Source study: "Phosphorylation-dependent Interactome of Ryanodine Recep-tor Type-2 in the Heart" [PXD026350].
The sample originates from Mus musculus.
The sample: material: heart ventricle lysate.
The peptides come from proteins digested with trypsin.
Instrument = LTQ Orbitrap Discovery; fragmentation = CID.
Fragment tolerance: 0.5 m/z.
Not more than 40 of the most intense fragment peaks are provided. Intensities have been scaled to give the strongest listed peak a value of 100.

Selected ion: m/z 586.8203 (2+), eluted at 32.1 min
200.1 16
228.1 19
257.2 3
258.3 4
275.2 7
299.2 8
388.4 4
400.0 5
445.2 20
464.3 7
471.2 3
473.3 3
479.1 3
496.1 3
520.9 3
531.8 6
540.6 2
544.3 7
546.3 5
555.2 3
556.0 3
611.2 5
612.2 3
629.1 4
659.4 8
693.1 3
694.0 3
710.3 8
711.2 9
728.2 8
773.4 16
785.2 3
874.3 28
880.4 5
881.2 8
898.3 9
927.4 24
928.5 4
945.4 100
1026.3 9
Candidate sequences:
1. (+57.02)-GIATNDVGIQK	55%
Precursor neutral mass: 1171.626 Da
Peak identities:
* 200.1 = a2
* 228.1 = b2
* 257.2 = y2-H2O
* 275.2 = y2
* 299.2 = b3
* 400.0 = b4
* 445.2 = y4
* 473.3 = y9++
* 496.1 = b5-H2O
* 544.3 = y5
* 611.2 = b6-H2O
* 629.1 = b6
* 659.4 = y6
* 710.3 = b7-H2O
* 711.2 = b7-NH3
* 728.2 = b7
* 773.4 = y7
* 785.2 = b8
* 874.3 = y8
* 880.4 = b9-H2O
* 881.2 = b9-NH3
* 898.3 = b9
* 927.4 = y9-H2O
* 945.4 = y9
* 1026.3 = b10